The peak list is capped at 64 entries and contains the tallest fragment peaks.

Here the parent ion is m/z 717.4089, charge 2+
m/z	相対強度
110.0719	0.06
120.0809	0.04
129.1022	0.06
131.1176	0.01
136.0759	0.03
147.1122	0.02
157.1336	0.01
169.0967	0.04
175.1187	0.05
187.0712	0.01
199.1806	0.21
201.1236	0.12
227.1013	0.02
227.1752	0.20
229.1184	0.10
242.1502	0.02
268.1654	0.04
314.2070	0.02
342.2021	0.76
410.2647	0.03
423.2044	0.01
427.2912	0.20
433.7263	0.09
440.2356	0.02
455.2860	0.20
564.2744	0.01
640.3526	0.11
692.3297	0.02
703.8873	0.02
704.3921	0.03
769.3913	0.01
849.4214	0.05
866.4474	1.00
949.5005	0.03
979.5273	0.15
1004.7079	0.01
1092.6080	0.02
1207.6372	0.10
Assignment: ILDIIPESLHQR
Estimated confidence: 99%
Alternative assignments: none
Modified residues: none
Precursor error: -0.4 ppm
Share of listed intensity explained: 89%
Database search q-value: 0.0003
Peak assignments:
* 175.1187 = y(1)+
* 440.2356 = y(3)+
* 640.3526 = y(5)+
* 769.3913 = y(6)+
* 866.4474 = y(7)+
* 433.7263 = y(7)++
* 979.5273 = y(8)+
* 1092.6080 = y(9)+
* 1207.6372 = y(10)+
* 227.1752 = b(2)+
* 342.2021 = b(3)+
* 455.2860 = b(4)+
* 423.2044 = y(3)-NH3+
* 849.4214 = y(7)-NH3+
* 199.1806 = a(2)+
* 314.2070 = a(3)+
* 427.2912 = a(4)+
* 201.1236 = SL internal
* 227.1013 = PE internal
* 229.1184 = LD internal
* 564.2744 = PESLH internal
* 110.0719 = imm H

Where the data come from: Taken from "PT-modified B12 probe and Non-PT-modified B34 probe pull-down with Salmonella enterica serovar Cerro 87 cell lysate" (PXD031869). This sample is of Salmonella enterica subsp. enterica serovar Cerro origin. Sample conditions: strain: Cerro 87; material: cell lysate pull-down; medium: LB; treatment: PT-modified DNA probe B12 pull-down. Digest: trypsin. MS used: Q Exactive.